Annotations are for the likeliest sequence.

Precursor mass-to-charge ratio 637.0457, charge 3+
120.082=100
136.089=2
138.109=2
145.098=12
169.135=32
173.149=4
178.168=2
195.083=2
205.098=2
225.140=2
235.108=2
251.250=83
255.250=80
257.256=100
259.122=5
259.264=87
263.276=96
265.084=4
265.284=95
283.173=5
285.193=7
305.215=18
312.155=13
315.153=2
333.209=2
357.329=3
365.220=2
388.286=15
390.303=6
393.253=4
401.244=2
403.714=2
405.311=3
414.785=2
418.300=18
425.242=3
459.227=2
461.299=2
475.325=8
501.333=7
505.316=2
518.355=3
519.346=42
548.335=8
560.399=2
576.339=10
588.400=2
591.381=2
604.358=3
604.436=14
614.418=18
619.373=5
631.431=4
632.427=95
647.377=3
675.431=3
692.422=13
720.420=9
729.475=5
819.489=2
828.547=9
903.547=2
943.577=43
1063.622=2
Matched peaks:
548.34	y2
619.37	y3
720.42	y4
819.49	y5
418.30	b1
519.35	b2
632.43	b3
729.48	b4
828.55	b5
943.58	b6
401.24	y5-18^2+
501.33	b2-18
614.42	b3-18
390.30	a1
604.44	a3
312.16	internal PVD
425.24	internal LPVD
120.08	F immonium
305.22	cleaved tag
Match: [TMTpro]-ITLPVDFVTAD[Dehydrated]K[TMTpro] (strong, 85%)
Modifications: a TMTpro tag on the N-terminus, dehydration on D11 and a TMTpro tag on K12 | Chemical formula: C77[13C]14H147N15[15N]4O24 | Calculated monoisotopic mass: 1908.1217 Da | Matched intensity: 37% | Neutral mass: 1908.115 Da

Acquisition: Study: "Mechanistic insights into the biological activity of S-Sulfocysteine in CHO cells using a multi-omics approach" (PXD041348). Species: Cricetulus griseus. Proteins were cut into peptides with trypsin. Instrument used: timsTOF Pro.